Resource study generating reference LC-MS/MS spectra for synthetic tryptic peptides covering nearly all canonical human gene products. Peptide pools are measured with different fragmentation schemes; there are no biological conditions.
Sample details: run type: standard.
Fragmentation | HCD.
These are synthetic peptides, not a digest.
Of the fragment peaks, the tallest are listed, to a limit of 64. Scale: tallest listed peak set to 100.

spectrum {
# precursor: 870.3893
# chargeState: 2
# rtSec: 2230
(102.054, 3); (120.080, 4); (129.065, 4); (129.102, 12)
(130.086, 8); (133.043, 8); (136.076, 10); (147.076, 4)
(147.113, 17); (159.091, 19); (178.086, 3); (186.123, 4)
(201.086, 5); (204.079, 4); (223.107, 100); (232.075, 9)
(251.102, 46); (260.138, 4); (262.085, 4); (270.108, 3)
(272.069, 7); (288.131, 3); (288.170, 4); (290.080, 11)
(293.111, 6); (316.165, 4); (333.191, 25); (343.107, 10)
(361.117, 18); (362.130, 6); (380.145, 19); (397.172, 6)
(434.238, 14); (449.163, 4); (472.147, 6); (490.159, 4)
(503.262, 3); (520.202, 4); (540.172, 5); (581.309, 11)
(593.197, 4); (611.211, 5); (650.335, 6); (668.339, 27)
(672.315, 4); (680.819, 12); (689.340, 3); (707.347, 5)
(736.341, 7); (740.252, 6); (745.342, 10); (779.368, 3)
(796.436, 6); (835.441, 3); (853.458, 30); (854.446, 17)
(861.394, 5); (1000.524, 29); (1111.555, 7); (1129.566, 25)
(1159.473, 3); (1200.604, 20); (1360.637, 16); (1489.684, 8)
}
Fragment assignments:
y1 +K: 147.113
y2 +W: 333.191
y3 +T: 434.238
y4 +F: 581.309
y5 +S: 668.339
y6 +K: 796.436
y7 +G: 853.458
y8 +F: 1000.524
y9 +E: 1129.566
y10 +A: 1200.604
y11 +C[+57.0215]: 1360.637
y11 2+: 680.819
y12 +E: 1489.684
y12 2+: 745.342
b2 +SY: 251.102
b3 +E: 380.145
b4 +C[+57.0215]: 540.172
b5 +A: 611.211
b6 +E: 740.252
b10: 1159.473
y1-H2O: 129.102
y1-NH3: 130.086
y2-NH3: 316.165
y5-H2O: 650.335
y7-H2O: 835.441
y9-H2O: 1111.555
y12-H2O 2+: 736.341
b3-H2O: 362.130
b5-H2O: 593.197
a2: 223.107
GK internal: 186.123
AE internal: 201.086
C[+57.0215]A-CO internal: 204.079
C[+57.0215]A internal: 232.075
TW-CO internal: 260.138
EC[+57.0215]-CO internal: 262.085
EC[+57.0215]-H2O internal: 272.069
TW internal: 288.131
EC[+57.0215] internal: 290.080
YE internal: 293.111
EC[+57.0215]A-H2O internal: 343.107
EC[+57.0215]A internal: 361.117
EC[+57.0215]AE internal: 490.159
Imm-E: 102.054
Imm-F: 120.080
Imm-C(cam): 133.043
Imm-Y: 136.076
Imm-W: 159.091
Putative IDs:
1. SYEC[+57.0215]AEFGKSFTWK | secure
Calculated monoisotopic mass: 1738.7661 Da
Precursor error: -1.2 ppm
Explained intensity: 89%
Order not shown by the fragments: S1-Y2